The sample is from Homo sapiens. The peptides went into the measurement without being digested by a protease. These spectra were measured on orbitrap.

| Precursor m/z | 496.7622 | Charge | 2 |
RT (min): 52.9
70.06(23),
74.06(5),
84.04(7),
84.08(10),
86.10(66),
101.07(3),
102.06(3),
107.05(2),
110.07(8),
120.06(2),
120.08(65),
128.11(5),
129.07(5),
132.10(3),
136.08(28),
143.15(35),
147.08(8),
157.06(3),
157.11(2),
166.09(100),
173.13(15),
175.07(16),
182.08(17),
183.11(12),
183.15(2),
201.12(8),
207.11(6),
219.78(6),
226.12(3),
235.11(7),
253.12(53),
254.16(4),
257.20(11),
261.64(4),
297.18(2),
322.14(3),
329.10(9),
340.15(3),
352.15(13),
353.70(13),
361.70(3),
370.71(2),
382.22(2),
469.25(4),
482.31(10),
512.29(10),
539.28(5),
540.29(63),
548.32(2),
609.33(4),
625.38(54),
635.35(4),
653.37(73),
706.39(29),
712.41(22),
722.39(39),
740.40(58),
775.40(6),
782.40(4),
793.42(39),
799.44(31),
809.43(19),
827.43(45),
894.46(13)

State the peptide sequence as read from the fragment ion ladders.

The neutral mass is 991.510 Da for the 2+ precursor at m/z 496.7622.

The y series goes from the C-terminus, and its starting value is water plus a proton (19.018):
y1 166.09: +147.07 = F
y2 253.12: +87.03 = S
y3 340.15: +87.03 = S
Last y -> MH+ (whole peptide): 652.37 = an unresolved gap

Starting from a proton (1.007), the b series reads from the N-terminus:
b2 254.16: +253.15 = a gap consistent with P + R
b3 382.22: +128.06 = Q
b4 469.25: +87.03 = S
b5 540.29: +71.04 = A
b6 653.37: +113.08 = L/I
b7 740.40: +87.03 = S
b8 827.43: +87.03 = S
End of the b ladder to MH+ - H2O: 147.08 = F

Sequence with mass gaps: {253.15}QSALSSF. Any L could be I.

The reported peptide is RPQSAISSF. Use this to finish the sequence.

253.15 = RP (calculated 253.154)
The whole peptide comes to 991.509 Da, against 991.510 measured.

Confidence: secure
Ion assignments: 166.09 = y1 +F, 253.12 = y2 +S, 340.15 = y3 +S, 254.16 = b2 +RP, 382.22 = b3 +Q, 469.25 = b4 +S, 540.29 = b5 +A, 653.37 = b6 +I, 740.40 = b7 +S, 370.71 = b7++, 827.43 = b8 +S, 235.11 = y2-H2O, 322.14 = y3-H2O, 226.12 = b4-H2O++, 261.64 = b5-H2O++, 635.35 = b6-H2O, 722.39 = b7-H2O, 361.70 = b7-H2O++, 809.43 = b8-H2O, 512.29 = a5, 625.38 = a6, 712.41 = a7, 799.44 = a8, 147.08 = internal SS-CO, 157.06 = internal SS-H2O, 173.13 = internal IS-CO, 175.07 = internal SS, 183.11 = internal IS-H2O, 201.12 = internal IS, 70.06 = imm. P, 84.04 = imm. Q-NH3, 86.10 = imm. L/I, 101.07 = imm. Q, 120.08 = imm. F